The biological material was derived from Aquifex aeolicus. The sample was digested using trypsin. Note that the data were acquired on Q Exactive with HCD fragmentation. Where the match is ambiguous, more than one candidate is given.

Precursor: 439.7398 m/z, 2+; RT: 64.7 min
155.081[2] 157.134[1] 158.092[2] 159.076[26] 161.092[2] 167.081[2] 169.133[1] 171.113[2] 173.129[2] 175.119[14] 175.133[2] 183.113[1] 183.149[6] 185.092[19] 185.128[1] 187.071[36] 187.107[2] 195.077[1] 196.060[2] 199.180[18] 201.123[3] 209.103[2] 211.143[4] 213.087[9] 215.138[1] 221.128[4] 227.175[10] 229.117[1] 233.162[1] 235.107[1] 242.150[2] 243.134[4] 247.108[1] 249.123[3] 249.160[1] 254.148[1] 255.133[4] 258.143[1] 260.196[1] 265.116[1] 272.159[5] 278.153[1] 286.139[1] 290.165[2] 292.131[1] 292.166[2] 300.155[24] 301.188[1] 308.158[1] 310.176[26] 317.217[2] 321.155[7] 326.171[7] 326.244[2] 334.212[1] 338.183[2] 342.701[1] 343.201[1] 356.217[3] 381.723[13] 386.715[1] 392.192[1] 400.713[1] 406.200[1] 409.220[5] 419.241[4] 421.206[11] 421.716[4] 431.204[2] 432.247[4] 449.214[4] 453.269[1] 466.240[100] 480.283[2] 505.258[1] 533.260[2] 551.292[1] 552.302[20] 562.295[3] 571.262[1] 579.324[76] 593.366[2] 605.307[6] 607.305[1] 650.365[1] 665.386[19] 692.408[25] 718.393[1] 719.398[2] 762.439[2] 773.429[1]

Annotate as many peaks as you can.
175.12 → y1
338.18 → y2
409.22 → y3
466.24 → y4
579.32 → y5
290.17 → y5++
692.41 → y6
187.07 → b2
300.16 → b3
158.09 → y1-NH3
321.16 → y2-NH3
392.19 → y3-NH3
449.21 → y4-NH3
562.30 → y5-NH3
159.08 → a2
272.16 → a3
157.13 → internal AL-CO
171.11 → internal IG
185.13 → internal AL
199.18 → internal LI-CO
227.18 → internal LI
235.11 → internal AY
242.15 → internal IGA
292.13 → internal GAY

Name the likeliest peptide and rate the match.
DALIGAYR
Confidence: secure
Other possibilities: -
Probably co-isolated: DPLIEYK, 2+, precursor 439.24. Ions: b2 213.09, y2 310.18, b3 326.17, y4 552.30, y5 665.39, y6 762.44